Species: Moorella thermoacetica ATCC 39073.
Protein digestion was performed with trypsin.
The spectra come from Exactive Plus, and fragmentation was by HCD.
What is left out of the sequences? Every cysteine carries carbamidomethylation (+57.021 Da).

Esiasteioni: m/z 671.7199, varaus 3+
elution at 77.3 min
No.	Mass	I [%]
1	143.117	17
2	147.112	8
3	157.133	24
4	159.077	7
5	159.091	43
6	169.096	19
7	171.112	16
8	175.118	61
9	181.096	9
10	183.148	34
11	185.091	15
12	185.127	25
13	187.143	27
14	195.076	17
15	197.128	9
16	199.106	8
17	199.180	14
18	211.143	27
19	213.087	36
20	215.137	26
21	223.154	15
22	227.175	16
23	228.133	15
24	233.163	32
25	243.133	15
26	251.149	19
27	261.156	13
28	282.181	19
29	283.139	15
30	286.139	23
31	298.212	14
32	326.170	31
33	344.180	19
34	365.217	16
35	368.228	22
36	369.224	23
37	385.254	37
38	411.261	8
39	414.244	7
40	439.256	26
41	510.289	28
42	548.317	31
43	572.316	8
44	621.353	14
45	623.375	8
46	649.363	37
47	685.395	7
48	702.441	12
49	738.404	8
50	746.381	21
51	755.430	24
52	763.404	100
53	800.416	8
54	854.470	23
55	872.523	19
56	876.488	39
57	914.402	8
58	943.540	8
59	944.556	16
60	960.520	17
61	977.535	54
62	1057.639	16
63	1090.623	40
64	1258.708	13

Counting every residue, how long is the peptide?
Number of residues: 18.

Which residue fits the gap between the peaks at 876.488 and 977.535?
The interval measures 101.047 and matches threonine (T), residue mass 101.048.

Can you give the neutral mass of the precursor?
A neutral mass of 2012.138 Da follows from (m/z − 1.00728) × 3.

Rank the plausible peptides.
ETLLALNPALTINTYPLR
How sure: 99%

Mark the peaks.
- 157.133: int. LA-CO
- 169.096: int. PA
- 175.118: y1+
- 183.148: int. PL-CO
- 185.127: int. LA
- 187.143: int. TL-CO
- 197.128: int. TL-H2O
- 199.180: int. LL-CO
- 211.143: int. PL
- 213.087: b2-H2O+
- 215.137: int. TL
- 227.175: int. LL
- 228.133: int. LN
- 282.181: int. PAL
- 283.139: int. NPA
- 298.212: int. LLA
- 326.170: b3-H2O+
- 344.180: b3+
- 368.228: y3-NH3+
- 385.254: y3+
- 439.256: b4-H2O+
- 510.289: b5-H2O+
- 548.317: y4+
- 623.375: b6-H2O+
- 649.363: y5+
- 738.404: b7-NH3+
- 746.381: y6-NH3+
- 755.430: b7+
- 763.404: y6+
- 876.488: y7+
- 977.535: y8+
- 1090.623: y9+
- 1258.708: y11+

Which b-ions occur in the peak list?
b3 and b7.

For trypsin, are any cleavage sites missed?
Zero.

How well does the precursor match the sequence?
Calc. m/z 671.7175, error +3.6 ppm.